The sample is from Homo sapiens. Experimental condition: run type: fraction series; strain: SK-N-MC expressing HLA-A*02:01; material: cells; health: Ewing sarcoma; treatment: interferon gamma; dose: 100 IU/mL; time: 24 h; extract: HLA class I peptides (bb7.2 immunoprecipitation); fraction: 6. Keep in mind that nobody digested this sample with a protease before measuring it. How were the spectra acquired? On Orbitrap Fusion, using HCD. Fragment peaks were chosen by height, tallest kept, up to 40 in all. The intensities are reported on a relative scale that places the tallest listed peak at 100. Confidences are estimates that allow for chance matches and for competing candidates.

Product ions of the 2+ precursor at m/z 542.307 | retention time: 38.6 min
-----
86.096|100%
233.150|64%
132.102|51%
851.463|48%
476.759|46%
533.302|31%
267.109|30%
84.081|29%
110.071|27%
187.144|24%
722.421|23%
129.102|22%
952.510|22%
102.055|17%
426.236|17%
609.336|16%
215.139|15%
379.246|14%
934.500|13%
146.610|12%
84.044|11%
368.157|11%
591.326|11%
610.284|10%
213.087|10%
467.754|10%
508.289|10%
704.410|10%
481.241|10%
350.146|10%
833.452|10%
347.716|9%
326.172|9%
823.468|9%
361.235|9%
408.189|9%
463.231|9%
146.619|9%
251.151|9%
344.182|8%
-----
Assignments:
  84.044 immonium E-H2O
  84.081 immonium K-NH3
  86.096 immonium L/I
  102.055 immonium E
  110.071 immonium H
  132.102 y1
  215.139 y2-H2O
  233.150 y2
  251.151 IH internal
  267.109 HE internal
  344.182 y3-H2O
  350.146 HET-H2O internal
  361.235 b3-H2O
  368.157 HET internal
  379.246 b3
  426.236 b7++
  467.754 b8-H2O++
  476.759 b8++
  481.241 IHET internal
  508.289 b4
  533.302 p-H2O++
  591.326 b5-H2O
  609.336 b5
  704.410 b6-H2O
  722.421 b6
  823.468 a7
  833.452 b7-H2O
  851.463 b7
  934.500 b8-H2O
  952.510 b8
Matches:
  KIHETIETI (confident)
Modified residues: none
Elemental formula: C48H82N12O16
Calculated monoisotopic mass: 1082.5972 Da
Explained intensity: 85%
Backbone bonds with an ion: 6 of 8
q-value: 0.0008
From protein: SWI/SNF-related matrix-associated actin-dependent regulator of chromatin subfamily D member 1 (SMARCD1, Q96GM5)
Organism: Homo sapiens
Neutral mass: 1082.599 Da